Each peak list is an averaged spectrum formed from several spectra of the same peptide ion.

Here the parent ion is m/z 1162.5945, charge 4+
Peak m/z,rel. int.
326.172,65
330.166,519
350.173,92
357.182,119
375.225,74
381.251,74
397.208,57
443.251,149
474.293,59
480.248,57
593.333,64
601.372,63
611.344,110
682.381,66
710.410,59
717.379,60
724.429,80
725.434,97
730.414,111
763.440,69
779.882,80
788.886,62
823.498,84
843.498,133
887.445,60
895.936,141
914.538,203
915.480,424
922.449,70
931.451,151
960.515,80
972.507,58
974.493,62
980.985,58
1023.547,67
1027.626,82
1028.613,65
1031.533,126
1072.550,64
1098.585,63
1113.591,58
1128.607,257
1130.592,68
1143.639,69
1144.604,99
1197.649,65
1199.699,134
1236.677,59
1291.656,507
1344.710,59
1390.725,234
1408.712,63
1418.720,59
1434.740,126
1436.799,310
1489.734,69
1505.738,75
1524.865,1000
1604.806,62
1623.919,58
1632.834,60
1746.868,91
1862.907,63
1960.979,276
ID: SLELPAIVGTGSVTSQVKN(+0.98)DDYLILDAVN(+0.98)NQVYVNPTNEVIDK
Assignment confidence: 50%
Alternatives: SLELPAIVGTGSVTSQVKNDDYLILDAVN(+0.98)N(+0.98)QVYVNPTNEVIDK, probability 25%; SLELPAIVGTGSVTSQVKN(+0.98)DDYLILDAVNN(+0.98)QVYVNPTNEVIDK, probability 15%
The site of the modification is ambiguous.
Organism: Escherichia coli
Assignments (best match): b3 330.166; y3 375.225; PAIV internal 381.251; b4 443.251; y4 474.293; b6-18 593.333; b6 611.344; y6 717.379; b7 724.429; b8 823.498; y8 915.480; y11 1291.656; y12 1390.725; y14 1632.834

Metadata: Sample organism: Escherichia coli. Peptides were fragmented with HCD.